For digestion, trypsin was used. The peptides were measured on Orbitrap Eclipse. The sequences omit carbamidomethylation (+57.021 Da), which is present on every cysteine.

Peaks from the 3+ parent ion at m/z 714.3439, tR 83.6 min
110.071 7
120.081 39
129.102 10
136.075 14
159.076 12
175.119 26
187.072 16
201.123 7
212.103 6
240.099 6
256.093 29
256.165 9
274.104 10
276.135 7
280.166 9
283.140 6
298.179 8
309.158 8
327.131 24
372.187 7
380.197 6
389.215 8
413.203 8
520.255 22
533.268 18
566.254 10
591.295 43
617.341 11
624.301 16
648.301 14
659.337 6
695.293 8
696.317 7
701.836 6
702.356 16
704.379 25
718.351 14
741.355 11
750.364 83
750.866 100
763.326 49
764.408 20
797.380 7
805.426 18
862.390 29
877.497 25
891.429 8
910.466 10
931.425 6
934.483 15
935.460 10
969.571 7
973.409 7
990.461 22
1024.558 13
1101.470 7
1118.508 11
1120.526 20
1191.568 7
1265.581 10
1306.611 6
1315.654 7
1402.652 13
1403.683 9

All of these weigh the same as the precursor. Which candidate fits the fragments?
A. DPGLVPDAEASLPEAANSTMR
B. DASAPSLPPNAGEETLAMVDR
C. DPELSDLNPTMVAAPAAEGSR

Answer: B
b and y ion matches: 3 for A, 12 for B and 1 for C.

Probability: 99%
Matched peaks:
175.119 y1
389.215 y3
520.255 y4
591.295 y5
704.379 y6
805.426 y7
1120.526 y10
1191.568 y11
701.836 y13^2
750.364 y14^2
187.072 b2
274.104 b3
372.187 y3-NH3
741.355 y14-H2O^2
256.093 b3-H2O
327.131 b4-H2O
624.301 b7-H2O
159.076 a2
201.123 int. SL
212.103 int. PN
280.166 int. PSL-H2O
283.140 int. PNA
298.179 int. PSL
309.158 int. PPN
566.254 int. PPNAGE
750.866 y14^2 iso1
Looks chimeric with: KQFVNFLFQQVDDSEAAR/3 at m/z 714.69, with y5 533.268, b5 617.341, y7 763.326, b6 764.408, y8 862.390, b7 877.497, b8 1024.558, y10 1118.508, y11 1265.581